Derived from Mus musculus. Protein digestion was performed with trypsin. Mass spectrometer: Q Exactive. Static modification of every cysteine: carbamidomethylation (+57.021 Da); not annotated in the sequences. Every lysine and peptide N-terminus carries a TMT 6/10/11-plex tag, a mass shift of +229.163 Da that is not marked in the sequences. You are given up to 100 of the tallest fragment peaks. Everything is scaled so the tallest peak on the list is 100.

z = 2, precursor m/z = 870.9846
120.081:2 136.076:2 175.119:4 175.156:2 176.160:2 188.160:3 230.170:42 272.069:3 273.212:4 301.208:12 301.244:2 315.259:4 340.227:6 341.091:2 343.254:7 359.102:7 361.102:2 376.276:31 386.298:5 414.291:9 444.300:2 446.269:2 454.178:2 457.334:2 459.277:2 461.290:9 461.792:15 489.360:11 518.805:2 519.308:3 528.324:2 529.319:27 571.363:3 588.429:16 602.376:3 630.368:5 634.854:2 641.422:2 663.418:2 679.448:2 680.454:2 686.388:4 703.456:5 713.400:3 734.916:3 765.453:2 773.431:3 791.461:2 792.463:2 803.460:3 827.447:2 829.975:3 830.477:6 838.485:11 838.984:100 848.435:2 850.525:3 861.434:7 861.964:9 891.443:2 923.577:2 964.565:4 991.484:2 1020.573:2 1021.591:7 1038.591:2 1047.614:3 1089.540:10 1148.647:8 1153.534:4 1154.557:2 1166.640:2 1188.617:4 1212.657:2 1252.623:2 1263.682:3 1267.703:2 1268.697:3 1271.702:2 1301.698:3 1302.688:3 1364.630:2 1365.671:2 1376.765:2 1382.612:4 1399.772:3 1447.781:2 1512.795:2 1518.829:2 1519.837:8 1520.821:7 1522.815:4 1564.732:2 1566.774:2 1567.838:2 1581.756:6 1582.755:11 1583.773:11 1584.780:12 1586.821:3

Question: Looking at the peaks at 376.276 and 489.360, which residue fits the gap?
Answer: Gap: 113.084 | Match: leucine or isoleucine (L/I) | Residue mass: 113.084

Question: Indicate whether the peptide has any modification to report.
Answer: Yes, report oxidation on M5.

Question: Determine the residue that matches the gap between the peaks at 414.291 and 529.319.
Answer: Gap: 115.028 | Match: aspartate (D) | Residue mass: 115.027

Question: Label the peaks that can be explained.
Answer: y1 +K = 376.28, y2 +I = 489.36, y3 +V = 588.43, y4 +D = 703.46, y5 +F = 850.53, y6 +N = 964.57, y8 +TM[Oxidation] = 1212.66, b1 +A = 301.21, b2 +L = 414.29, b3 +D = 529.32, b4 +T = 630.37, b6 +M[Oxidation]N = 891.44, b8 +FD = 1153.53, b9 +V = 1252.62, y8-64 = 1148.65, y9-64 = 1263.68, y10-64 = 1376.77, b5-64 = 713.40, b6-64 = 827.45, b8-64 = 1089.54, b9-64 = 1188.62, b10-64 = 1301.70, a1 = 273.21, a2 = 386.30, a4 = 602.38, precursor-64^2+ = 838.98, imm F = 120.08, tag ion = 230.17

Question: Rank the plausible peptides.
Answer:
1. ALDTM[Oxidation]NFDVIK (99%)

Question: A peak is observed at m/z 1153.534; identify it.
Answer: For m/z 1153.534, the assignment is b8: the first 8 residues (ALDTMNFD), charge 1+.

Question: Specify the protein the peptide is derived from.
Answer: Polyadenylate-binding protein 1 (Pabpc1, P29341), residues 68 to 78 (other genes whose proteins hold it: 3).

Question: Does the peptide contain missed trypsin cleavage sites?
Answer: Count: 0.

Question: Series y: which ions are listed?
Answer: y1, y2, y3, y4, y5, y6 and y8.